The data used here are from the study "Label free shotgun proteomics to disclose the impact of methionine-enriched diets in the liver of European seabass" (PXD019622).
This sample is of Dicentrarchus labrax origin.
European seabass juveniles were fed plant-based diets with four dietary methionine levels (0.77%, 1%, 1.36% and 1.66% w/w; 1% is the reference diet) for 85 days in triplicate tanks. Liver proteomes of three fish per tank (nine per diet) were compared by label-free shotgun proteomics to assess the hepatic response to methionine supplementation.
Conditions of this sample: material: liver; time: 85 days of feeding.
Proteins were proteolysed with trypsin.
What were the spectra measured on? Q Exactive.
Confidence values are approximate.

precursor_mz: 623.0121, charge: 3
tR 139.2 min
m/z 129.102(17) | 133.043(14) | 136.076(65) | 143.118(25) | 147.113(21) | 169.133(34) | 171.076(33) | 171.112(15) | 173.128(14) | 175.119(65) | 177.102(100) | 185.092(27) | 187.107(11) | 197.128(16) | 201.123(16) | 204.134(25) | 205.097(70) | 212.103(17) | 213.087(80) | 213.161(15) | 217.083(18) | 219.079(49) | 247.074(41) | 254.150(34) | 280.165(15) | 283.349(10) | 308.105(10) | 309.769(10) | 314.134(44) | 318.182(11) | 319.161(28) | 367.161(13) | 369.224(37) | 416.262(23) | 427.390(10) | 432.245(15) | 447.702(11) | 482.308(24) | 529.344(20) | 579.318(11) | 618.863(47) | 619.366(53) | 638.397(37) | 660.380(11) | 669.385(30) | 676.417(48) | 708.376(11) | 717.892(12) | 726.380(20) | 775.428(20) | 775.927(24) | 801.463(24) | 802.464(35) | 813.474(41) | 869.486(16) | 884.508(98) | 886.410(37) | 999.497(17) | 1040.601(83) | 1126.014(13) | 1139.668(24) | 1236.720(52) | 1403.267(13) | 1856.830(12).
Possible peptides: {"GFIPDTPVGVAHFLLQR": "99%"}
PTMs: none | Explained intensity: 60% | Bond coverage: 12 of 16 | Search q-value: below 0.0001 | From protein: IQ motif and Sec7 domain ArfGEF 1 (LOC127377773, A0A8C4E8D3) | Residues whose order the peaks leave open: G1-F2, P4-D5, G9-V10, L15-Q16
Peak identities: internal VA-CO 143.118; internal PV-CO 169.133; internal VA 171.112; y1+ 175.119; a2+ 177.102; internal PD-CO 185.092; internal PV 197.128; b2+ 205.097; internal PD 213.087; internal DT 217.083; internal PVG 254.150; internal PDT 314.134; b3+ 318.182; y3+ 416.262; y4+ 529.344; y11++ 618.863; y11++ M+1 619.366; y12-H2O++ 660.380; y12++ 669.385; y5+ 676.417; y13-H2O++ 717.892; b14++ 726.380; y14++ 775.428; y14++ M+1 775.927; y6+ 813.474; y7+ 884.508; y9+ 1040.601; y10+ 1139.668; y11+ 1236.720